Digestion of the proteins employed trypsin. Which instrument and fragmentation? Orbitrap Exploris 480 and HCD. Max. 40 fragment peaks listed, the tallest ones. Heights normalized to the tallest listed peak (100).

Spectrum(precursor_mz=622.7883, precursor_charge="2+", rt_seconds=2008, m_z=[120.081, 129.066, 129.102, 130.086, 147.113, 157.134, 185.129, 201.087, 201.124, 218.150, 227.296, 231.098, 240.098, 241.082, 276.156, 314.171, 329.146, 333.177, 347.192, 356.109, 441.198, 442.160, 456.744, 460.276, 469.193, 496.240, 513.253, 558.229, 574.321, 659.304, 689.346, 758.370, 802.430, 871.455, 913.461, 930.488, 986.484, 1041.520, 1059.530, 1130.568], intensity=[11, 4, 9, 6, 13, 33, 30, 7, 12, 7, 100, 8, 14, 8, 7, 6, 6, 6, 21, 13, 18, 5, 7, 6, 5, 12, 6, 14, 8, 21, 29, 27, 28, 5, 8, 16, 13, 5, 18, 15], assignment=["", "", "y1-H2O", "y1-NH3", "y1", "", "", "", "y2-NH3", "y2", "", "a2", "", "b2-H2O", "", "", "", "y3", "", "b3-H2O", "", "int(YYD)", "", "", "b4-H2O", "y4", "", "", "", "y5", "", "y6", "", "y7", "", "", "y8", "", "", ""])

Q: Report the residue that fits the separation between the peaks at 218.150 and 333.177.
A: The residue mass of aspartate (D) is 115.027, which matches the gap of 115.027.

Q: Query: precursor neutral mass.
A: M = (m/z − 1.00728) × 2 = 1243.562 Da.

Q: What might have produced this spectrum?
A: EEDIVYYDAK
Confidence: 0.99

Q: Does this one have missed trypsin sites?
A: Count: 0.

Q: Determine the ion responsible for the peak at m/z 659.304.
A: At m/z 659.304: y5, corresponding to the last 5 residues (YYDAK), charge 1+.